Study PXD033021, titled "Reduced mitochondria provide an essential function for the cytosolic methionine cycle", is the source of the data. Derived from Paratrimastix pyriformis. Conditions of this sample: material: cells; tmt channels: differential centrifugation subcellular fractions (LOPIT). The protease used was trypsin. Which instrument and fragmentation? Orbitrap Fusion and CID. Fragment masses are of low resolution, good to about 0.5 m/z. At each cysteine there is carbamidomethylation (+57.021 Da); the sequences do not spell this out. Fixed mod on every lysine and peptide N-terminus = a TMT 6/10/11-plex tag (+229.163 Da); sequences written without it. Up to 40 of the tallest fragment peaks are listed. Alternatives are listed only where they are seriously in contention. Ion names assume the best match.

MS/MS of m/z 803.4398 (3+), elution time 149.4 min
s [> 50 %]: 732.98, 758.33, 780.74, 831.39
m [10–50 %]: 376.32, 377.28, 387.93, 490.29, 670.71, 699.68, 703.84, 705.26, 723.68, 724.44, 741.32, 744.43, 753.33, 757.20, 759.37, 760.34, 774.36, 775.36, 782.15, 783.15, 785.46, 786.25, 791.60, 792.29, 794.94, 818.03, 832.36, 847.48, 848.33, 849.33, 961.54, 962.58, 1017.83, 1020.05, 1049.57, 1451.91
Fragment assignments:
376.32 y1 +K
774.36 y4 +PDW
387.93 y4 2+
831.39 y5 +G
780.74 y11 2+
962.58 b7
1049.57 b8 +S
732.98 b11 2+ +WQT
818.03 b13 2+ +LG
757.20 y4-NH3
744.43 b5-H2O
723.68 y10 2+ or b11-H2O 2+
775.36 y4 isotope
832.36 y5 isotope
Candidate: FGITNSLSWQTLGPDWK
Probability: 90%
Other possibilities: none close
PTMs: only the fixed ones
Precursor error: +1.4 ppm
Share of listed intensity explained: 43%
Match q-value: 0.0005
Protein: 4-alpha-glucanotransferase (PAPYR_1866, A0ABQ8UTR8)
Residues: 774-790
Protein's organism: Paratrimastix pyriformis
Observed mass: 2407.298 Da
Order not shown by the fragments: F1-S6, W9-T11, P14-W16